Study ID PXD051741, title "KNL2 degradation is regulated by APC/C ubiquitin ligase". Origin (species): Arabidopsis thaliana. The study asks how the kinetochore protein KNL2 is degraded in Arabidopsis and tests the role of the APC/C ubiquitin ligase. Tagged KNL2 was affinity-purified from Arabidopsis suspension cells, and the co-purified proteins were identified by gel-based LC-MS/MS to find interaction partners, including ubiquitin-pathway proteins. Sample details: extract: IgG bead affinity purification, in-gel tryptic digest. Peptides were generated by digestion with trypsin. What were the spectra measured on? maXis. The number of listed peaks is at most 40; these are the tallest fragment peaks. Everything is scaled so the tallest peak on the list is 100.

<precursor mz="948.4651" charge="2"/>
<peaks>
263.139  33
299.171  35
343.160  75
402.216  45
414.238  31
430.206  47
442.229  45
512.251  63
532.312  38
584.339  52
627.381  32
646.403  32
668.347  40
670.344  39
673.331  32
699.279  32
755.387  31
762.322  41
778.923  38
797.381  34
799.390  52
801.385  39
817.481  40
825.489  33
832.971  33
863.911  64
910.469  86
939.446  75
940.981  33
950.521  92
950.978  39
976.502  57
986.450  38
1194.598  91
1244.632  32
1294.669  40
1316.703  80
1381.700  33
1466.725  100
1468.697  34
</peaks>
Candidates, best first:
* LGQMN(+0.98)GVDAVLEGVAMYK (85%)
Chemical formula: C82H134N20O27S2; Monoisotopic mass: 1894.9169 Da; Explained intensity: 38%; Cleavages seen: 7 of 17; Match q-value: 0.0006
Peaks accounted for: y14 = 1466.725, y8 = 910.469, internal GVDA = 343.160, parent-18^2 = 939.446, y4 = 512.251, y15^2 = 799.390, b4 = 430.206, a4 = 402.216, y12 = 1294.669, y6 = 668.347, b10 = 986.450, b3 = 299.171, y7 = 797.381